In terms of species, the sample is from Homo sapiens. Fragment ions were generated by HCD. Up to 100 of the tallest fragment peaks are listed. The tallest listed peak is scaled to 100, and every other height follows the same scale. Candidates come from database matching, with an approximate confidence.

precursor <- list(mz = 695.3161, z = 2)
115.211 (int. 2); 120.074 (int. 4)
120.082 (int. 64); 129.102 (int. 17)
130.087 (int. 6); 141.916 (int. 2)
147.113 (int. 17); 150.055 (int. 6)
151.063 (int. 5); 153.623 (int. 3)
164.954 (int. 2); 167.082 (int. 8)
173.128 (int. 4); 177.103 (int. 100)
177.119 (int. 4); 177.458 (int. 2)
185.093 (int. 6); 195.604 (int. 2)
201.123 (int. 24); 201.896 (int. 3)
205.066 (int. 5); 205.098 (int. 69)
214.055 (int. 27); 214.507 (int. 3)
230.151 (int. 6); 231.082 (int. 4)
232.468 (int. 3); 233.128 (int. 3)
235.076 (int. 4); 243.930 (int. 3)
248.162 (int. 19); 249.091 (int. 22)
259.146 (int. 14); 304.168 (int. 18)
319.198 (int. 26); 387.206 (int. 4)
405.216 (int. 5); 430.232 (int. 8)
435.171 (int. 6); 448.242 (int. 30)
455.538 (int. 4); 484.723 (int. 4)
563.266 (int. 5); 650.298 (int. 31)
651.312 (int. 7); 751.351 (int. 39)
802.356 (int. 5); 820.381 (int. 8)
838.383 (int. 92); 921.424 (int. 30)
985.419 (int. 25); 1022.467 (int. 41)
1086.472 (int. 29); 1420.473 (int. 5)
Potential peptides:
  GFVTM(ox)STSDEATK: 99%
PTMs: oxidation on M5 | Elemental formula: C57H92N14O24S | Precursor error: +3.4 ppm | Protein's organism: Homo sapiens
Assigned peaks:
177.103 → a2
838.383 → y8
205.098 → b2
120.082 → immonium F
1022.467 → y10-CH4SO
751.351 → y7
650.298 → y6
448.242 → y4
921.424 → y9-CH4SO
1086.472 → y10
319.198 → y3
985.419 → y9
201.123 → VT internal
249.091 → TM(ox) internal
248.162 → y2
304.168 → b3
129.102 → y1-H2O
147.113 → y1
430.232 → y4-H2O
820.381 → y8-H2O
230.151 → y2-H2O
130.087 → y1-NH3
405.216 → b4
563.266 → y5
173.128 → VT-CO internal
387.206 → b4-H2O
235.076 → M(ox)S internal
231.082 → TM(ox)-H2O internal